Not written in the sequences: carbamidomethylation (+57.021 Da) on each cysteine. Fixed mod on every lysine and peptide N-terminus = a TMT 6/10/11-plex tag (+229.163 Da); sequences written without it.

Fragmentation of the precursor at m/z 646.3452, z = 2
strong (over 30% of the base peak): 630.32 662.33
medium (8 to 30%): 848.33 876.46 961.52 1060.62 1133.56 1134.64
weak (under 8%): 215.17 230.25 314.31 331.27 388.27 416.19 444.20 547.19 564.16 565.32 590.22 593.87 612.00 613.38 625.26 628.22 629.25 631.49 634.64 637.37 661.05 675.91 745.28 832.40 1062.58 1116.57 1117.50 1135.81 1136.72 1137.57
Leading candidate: WMDWLVGR
Estimated probability: 99%
Could also be: none in contention
Modified residues: only the fixed ones | Calculated mass: 1290.6746 Da | Mass error: +1.0 ppm | Matched intensity: 79% | Cleavages seen: 7 of 7 | Source protein: F-box domain-containing protein (PAPYR_180, A0ABQ8UV29) | Protein's organism: Paratrimastix pyriformis | Stretches of unproven order: none
Ions assigned: a1 = 388.27 | b1 = 416.19 | b2 = 547.19 | y5 = 630.32 | y5 M+1 = 631.49 | prec-H2O(2+) = 637.37 | b3 = 662.33 | y6 = 745.28 | b4 = 848.33 | y7 = 876.46 | b5 = 961.52 | b6 = 1060.62 | b7 = 1117.50

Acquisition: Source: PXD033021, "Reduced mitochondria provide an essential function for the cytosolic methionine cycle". Source organism: Paratrimastix pyriformis. Conditions of this sample: material: cells; tmt channels: differential centrifugation subcellular fractions (LOPIT). Peptides were produced with trypsin as the protease. The measurements used Orbitrap Fusion as the mass spectrometer and CID for fragmentation. Expect fragment mass errors of up to 0.5 m/z.